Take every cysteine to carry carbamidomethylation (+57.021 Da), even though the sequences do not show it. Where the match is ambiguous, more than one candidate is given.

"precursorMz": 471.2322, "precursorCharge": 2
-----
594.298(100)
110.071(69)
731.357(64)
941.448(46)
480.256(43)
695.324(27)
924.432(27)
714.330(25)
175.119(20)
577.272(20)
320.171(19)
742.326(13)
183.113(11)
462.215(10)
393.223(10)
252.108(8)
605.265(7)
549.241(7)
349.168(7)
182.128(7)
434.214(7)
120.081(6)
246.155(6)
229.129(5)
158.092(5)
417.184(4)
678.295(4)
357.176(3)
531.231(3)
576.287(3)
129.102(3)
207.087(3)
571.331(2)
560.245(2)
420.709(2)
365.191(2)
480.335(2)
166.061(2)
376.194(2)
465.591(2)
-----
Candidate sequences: {"(pyro)-QVHNSFAR": "99%"}
Calculated mass: 940.4515 Da | Share of listed intensity explained: 71% | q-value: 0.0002 | Measured neutral mass: 940.450 Da | Order taken from the database: Q1-V2
Fragment assignments:
ion	m/z
immonium H	110.071
immonium F	120.081
y1-NH3	158.092
y1	175.119
a2	183.113
y2-NH3	229.129
y2	246.155
internal-HN	252.108
a3	320.171
y6-H2O^2+	357.176
y3-NH3	376.194
y3	393.223
y4	480.256
b5-H2O	531.231
b5	549.241
y5-H2O	576.287
y5-NH3	577.272
y5	594.298
b6-H2O	678.295
y6-NH3	714.330
y6	731.357

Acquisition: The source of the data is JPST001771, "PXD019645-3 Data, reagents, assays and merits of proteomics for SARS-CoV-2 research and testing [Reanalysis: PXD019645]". Experimental condition: material: cells. The proteins underwent trypsin digestion. Tandem mass spectra were obtained on Orbitrap Fusion Lumos.